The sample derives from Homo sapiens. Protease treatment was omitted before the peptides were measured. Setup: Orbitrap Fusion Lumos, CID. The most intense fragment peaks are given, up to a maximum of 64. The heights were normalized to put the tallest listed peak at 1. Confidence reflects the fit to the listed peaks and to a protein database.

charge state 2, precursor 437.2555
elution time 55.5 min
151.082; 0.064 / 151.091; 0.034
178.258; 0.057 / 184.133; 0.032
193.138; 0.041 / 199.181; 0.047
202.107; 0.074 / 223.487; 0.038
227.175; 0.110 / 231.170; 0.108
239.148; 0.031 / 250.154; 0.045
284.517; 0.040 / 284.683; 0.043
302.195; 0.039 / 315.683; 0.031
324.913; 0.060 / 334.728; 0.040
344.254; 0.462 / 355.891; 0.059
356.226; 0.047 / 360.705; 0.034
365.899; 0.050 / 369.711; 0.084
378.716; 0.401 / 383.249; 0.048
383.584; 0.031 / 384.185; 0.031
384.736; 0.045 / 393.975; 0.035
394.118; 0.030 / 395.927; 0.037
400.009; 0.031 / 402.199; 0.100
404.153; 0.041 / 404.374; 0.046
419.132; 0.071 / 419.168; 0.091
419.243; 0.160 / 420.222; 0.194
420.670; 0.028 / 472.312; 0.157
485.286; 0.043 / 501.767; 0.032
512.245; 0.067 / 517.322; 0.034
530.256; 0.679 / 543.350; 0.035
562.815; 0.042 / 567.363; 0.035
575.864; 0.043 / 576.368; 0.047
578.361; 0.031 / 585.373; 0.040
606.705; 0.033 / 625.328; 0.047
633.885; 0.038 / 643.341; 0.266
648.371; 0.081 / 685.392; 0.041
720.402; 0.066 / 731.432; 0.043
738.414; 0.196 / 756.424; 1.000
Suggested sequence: AASTAQLLV (prob. 99%)
Mods: none
Explained intensity: 54%
Bond coverage: 6 of 8
Ions assigned:
151.082; 0.064 "n/a" / 151.091; 0.034 "n/a"
178.258; 0.057 "n/a" / 184.133; 0.032 "n/a"
193.138; 0.041 "n/a" / 199.181; 0.047 "int(LL-CO)"
202.107; 0.074 "n/a" / 223.487; 0.038 "n/a"
227.175; 0.110 "int(LL)" / 231.170; 0.108 "y2+"
239.148; 0.031 "n/a" / 250.154; 0.045 "n/a"
284.517; 0.040 "n/a" / 284.683; 0.043 "n/a"
302.195; 0.039 "n/a" / 315.683; 0.031 "n/a"
324.913; 0.060 "n/a" / 334.728; 0.040 "n/a"
344.254; 0.462 "y3+" / 355.891; 0.059 "n/a"
356.226; 0.047 "n/a" / 360.705; 0.034 "n/a"
365.899; 0.050 "n/a" / 369.711; 0.084 "n/a"
378.716; 0.401 "n/a" / 383.249; 0.048 "n/a"
383.584; 0.031 "n/a" / 384.185; 0.031 "b5-H2O+"
384.736; 0.045 "n/a" / 393.975; 0.035 "n/a"
394.118; 0.030 "n/a" / 395.927; 0.037 "n/a"
400.009; 0.031 "n/a" / 402.199; 0.100 "b5+"
404.153; 0.041 "n/a" / 404.374; 0.046 "n/a"
419.132; 0.071 "n/a" / 419.168; 0.091 "n/a"
419.243; 0.160 "n/a" / 420.222; 0.194 "n/a"
420.670; 0.028 "n/a" / 472.312; 0.157 "y4+"
485.286; 0.043 "n/a" / 501.767; 0.032 "n/a"
512.245; 0.067 "b6-H2O+" / 517.322; 0.034 "n/a"
530.256; 0.679 "b6+" / 543.350; 0.035 "y5+"
562.815; 0.042 "n/a" / 567.363; 0.035 "n/a"
575.864; 0.043 "n/a" / 576.368; 0.047 "n/a"
578.361; 0.031 "n/a" / 585.373; 0.040 "n/a"
606.705; 0.033 "n/a" / 625.328; 0.047 "b7-H2O+"
633.885; 0.038 "n/a" / 643.341; 0.266 "b7+"
648.371; 0.081 "n/a" / 685.392; 0.041 "n/a"
720.402; 0.066 "n/a" / 731.432; 0.043 "y7+"
738.414; 0.196 "b8-H2O+" / 756.424; 1.000 "b8+"